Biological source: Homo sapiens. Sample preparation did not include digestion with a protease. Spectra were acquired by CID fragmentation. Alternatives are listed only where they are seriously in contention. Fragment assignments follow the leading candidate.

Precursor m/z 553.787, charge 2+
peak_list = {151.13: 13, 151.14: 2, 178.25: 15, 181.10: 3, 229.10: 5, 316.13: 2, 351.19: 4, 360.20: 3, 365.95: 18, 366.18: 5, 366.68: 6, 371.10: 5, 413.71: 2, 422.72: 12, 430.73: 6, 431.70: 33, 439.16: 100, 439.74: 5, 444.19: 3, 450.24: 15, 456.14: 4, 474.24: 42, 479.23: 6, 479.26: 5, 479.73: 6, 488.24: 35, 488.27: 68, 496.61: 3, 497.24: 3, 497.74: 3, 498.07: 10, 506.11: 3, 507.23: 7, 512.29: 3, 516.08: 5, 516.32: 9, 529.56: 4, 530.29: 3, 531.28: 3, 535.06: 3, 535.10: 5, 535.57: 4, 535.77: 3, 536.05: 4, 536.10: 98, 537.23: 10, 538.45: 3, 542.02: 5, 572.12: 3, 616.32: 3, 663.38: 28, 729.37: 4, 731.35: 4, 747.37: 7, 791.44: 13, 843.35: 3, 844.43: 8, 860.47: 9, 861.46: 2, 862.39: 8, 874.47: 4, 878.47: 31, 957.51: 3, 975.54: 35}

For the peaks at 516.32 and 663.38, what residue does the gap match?
The difference is 147.06, which corresponds to phenylalanine (F), residue mass 147.07.

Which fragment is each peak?
229.10 → b2
316.13 → b3
430.73 → y7-H2O++
431.70 → b7++
439.74 → y7++
444.19 → b4
479.23 → b8-H2O++
479.26 → y8-H2O++
479.73 → b8-NH3++
488.24 → b8++
488.27 → y8++
516.32 → y4
616.32 → internal PSQFR
663.38 → y5
731.35 → internal PSQFRD
791.44 → y6
860.47 → y7-H2O
861.46 → y7-NH3
862.39 → b7
878.47 → y7
957.51 → y8-H2O
975.54 → y8

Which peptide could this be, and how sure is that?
{"MPSQFRDIL": "99%"}